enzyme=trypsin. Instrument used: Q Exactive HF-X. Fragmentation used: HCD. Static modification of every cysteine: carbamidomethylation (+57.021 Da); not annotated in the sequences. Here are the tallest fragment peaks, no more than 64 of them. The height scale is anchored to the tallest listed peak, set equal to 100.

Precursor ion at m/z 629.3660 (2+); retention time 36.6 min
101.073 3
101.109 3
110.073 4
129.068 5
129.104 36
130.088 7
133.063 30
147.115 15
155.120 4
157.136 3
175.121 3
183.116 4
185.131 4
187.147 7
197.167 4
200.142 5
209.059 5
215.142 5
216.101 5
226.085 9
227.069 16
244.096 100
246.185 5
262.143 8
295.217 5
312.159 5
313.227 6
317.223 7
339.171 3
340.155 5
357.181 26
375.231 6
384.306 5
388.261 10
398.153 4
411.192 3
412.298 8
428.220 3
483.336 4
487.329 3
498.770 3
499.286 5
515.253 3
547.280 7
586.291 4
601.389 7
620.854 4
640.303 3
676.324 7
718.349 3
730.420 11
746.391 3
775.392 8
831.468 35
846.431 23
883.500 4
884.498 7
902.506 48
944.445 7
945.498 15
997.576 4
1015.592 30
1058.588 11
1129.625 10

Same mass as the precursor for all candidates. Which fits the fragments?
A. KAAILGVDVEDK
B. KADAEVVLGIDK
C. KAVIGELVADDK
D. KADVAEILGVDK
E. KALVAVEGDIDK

KALVAVEGDIDK, listed as E. The counts of b and y ions that match are 5 for A, 8 for B, 8 for C, 5 for D and 15 for E.

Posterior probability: 0.99
Ion assignments: 101.11 (a1); 129.10 (y1-H2O); 130.09 (y1-NH3); 147.12 (y1); 183.12 (b2-NH3); 200.14 (b2); 262.14 (y2); 295.22 (b3-H2O); 313.23 (b3); 375.23 (y3); 412.30 (b4); 483.34 (b5); 547.28 (y5); 620.85 (precursor-NH3^2); 676.32 (y6); 775.39 (y7); 846.43 (y8); 883.50 (b9); 945.50 (y9); 1058.59 (y10); 1129.63 (y11)
Another precursor seems to contribute: DQLATENVAAVK (2+), giving 244.10 (b2); 246.19 (y2); 317.22 (y3); 357.18 (b3); 388.26 (y4); 428.22 (b4); 487.33 (y5); 730.42 (y7); 831.47 (y8); 902.51 (y9); 1015.59 (y10)